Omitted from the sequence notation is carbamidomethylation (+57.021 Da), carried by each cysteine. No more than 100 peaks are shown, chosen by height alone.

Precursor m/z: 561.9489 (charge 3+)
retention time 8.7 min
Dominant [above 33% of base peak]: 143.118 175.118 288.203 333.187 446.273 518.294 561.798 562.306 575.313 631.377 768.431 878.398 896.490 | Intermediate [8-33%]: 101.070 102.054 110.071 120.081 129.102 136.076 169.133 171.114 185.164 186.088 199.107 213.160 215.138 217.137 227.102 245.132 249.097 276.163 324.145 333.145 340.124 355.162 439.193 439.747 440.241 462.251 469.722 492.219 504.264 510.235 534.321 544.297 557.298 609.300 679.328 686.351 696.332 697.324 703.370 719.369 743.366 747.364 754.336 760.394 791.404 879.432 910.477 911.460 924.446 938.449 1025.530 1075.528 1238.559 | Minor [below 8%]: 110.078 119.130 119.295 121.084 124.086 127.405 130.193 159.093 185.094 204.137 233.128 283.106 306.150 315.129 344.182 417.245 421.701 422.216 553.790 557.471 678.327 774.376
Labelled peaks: 175.118 y1, 276.163 y2, 333.187 y3, 446.273 y4, 575.313 y5, 703.370 y6, 760.394 y7, 1075.528 y10, 171.114 b2, 510.235 b5, 609.300 b6, 696.332 b7, 924.446 b9, 1238.559 b12, 557.298 y5-H2O, 686.351 y6-NH3, 743.366 y7-NH3, 355.162 b4-H2O, 492.219 b5-H2O, 678.327 b7-H2O, 791.404 b8-H2O, 143.118 a2, 315.129 int(GQE), 340.124 int(SDH), 439.193 int(SDHV), 101.070 Imm-Q, 102.054 Imm-E, 110.071 Imm-H
Possible sequences:
1. GLSDHVSLDGQELGTR (confident)
Modified residues: none
Formula: C69H114N22O27
Theoretical neutral mass: 1682.8224 Da
Share of listed intensity explained: 36%
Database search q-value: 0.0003
Precursor neutral mass: 1682.825 Da

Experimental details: The sample: material: cells. Protease: trypsin. Acquisition was done on Orbitrap Fusion Lumos.